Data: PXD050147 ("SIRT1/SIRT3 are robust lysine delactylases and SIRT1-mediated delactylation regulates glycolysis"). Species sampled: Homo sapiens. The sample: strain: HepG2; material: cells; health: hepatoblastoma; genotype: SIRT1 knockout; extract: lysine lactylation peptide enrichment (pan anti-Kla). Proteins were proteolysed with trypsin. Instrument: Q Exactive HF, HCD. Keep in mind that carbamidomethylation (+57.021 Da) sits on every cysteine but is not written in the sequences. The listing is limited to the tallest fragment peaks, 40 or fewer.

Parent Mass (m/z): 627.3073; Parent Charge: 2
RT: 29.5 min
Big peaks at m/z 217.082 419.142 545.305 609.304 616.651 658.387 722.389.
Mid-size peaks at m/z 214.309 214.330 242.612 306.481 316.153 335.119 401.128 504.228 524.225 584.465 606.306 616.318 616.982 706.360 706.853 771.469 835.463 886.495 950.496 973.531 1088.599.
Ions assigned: y4 609.304, y5 722.389, y7 950.496, b2 217.082, b4 419.142, y4-CH4SO 545.305, y5-CH4SO 658.387, y6-CH4SO 771.469, y7-CH4SO 886.495, y8-CH4SO 973.531, b4-H2O 401.128, int SDI 316.153
Top hit: TDSDIISK(lac)M(ox)R (90%)
Molecular formula: C50H88N14O21S
Calculated monoisotopic mass: 1252.5969 Da
Error: +2.5 ppm
Explained intensity: 63%
Backbone bonds with an ion: 5 of 9
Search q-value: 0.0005
Order taken from the database: T1-D2, S7-R10